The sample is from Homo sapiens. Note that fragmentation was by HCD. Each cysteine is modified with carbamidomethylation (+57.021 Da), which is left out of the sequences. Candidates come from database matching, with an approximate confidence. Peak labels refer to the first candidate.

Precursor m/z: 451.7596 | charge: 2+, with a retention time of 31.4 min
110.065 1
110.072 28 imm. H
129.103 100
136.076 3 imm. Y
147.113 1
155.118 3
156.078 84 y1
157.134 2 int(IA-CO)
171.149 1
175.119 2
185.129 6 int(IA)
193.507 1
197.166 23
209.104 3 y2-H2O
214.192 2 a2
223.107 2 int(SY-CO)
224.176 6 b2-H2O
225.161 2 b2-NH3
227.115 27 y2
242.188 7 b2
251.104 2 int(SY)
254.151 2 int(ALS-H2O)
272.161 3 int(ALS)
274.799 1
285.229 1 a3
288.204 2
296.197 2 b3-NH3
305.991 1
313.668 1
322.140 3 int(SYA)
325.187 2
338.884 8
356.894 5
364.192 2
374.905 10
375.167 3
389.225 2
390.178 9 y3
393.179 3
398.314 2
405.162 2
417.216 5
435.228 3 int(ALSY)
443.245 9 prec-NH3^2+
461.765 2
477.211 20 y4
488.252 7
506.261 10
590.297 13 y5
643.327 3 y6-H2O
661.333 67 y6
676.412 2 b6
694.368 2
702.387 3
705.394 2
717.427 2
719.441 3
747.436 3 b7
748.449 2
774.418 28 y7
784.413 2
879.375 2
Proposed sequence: KIALSYAH
Conf.: 99%
Chemical formula: C42H67N11O11 | Theoretical neutral mass: 901.5022 Da | Precursor error: +2.8 ppm | Cleavages seen: 7 of 7 | Order not shown by the fragments: none